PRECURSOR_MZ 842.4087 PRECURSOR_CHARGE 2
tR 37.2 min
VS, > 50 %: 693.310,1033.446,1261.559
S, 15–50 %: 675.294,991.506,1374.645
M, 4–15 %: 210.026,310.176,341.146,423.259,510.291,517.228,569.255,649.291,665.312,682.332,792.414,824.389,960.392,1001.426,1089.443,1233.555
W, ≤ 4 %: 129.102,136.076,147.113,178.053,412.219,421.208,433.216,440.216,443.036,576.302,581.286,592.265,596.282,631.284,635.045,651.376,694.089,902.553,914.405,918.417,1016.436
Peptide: RRGAC(triox)TPQDVEIYK
Est. probability: 0.85
Competing matches: something unlisted - 0.15
Modified residues: trioxidation on C5
Intensity explained: 81%
Bond coverage: 7 of 13
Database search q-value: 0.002
Source protein: AB hydrolase-1 domain-containing protein (CHLRE_12g540550v5, A0A2K3D6X9)
Protein positions: 262-275
Observed mass: 1682.803 Da
Fragment ions: y1-H2O (129.10); immonium Y (136.08); y1 (147.11); y2 (310.18); int(PQD) (341.15); y3 (423.26); int(PQDV) (440.22); b9++ (517.23); int(PQDVE) (569.26); b5 (592.27); b11++ (631.28); y11-NH3++ (649.29); y5 (651.38); a6 (665.31); b6-H2O (675.29); b6 (693.31); b8 (918.42); y8 (991.51); b9 (1033.45); b11 (1261.56); b12 (1374.65)

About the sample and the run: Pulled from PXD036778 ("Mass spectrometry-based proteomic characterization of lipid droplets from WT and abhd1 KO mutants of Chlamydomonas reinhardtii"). The origin of the sample is Chlamydomonas reinhardtii. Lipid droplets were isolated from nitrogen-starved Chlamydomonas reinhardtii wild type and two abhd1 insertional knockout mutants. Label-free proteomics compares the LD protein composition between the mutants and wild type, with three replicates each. Proteolysis: trypsin. The mass spectrometer was Q Exactive HF.